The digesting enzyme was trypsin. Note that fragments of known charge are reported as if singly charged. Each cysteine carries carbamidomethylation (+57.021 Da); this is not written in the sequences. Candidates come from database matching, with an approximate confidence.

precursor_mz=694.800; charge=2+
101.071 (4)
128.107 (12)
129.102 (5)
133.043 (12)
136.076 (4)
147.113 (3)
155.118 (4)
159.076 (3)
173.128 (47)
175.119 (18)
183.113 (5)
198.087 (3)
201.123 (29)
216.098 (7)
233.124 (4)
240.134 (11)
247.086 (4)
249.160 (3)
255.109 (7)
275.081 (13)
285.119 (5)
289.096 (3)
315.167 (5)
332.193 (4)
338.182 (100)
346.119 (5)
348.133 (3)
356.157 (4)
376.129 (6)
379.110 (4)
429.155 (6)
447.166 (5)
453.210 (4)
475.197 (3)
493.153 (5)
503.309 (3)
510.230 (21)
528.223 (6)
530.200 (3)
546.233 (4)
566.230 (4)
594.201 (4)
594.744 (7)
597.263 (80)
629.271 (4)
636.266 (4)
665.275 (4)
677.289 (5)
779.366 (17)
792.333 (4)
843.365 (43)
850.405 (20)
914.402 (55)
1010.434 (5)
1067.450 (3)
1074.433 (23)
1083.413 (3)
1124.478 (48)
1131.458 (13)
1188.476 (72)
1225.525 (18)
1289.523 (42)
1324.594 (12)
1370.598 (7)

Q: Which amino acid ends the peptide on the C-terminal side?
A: R (arginine).

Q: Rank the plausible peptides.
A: VTGGCAM(ox)VSGDYR, probability 99%

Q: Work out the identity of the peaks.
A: 133.043 [imm. C(cam)], 136.076 [imm. Y], 159.076 [int. TG], 173.128 [a2], 175.119 [y1], 183.113 [b2-H2O], 198.087 [int. TGG-H2O], 201.123 [b2], 216.098 [int. TGG], 240.134 [b3-H2O], 275.081 [int. GGC], 289.096 [int. GCA], 315.167 [b4], 338.182 [y2], 346.119 [int. GGCA], 376.129 [int. TGGC], 379.110 [int. CAM(ox)], 453.210 [y3], 475.197 [b5], 510.230 [y4], 528.223 [b6-H2O], 546.233 [b6], 566.230 [y10^2], 594.744 [y11^2], 597.263 [y5], 629.271 [b7-CH4SO], 636.266 [y12-H2O^2], 779.366 [y7-CH4SO], 792.333 [b8], 843.365 [y7], 850.405 [y8-CH4SO], 914.402 [y8], 1010.434 [y9-CH4SO], 1067.450 [y10-CH4SO], 1074.433 [y9], 1124.478 [y11-CH4SO], 1131.458 [y10], 1188.476 [y11], 1225.525 [y12-CH4SO], 1289.523 [y12]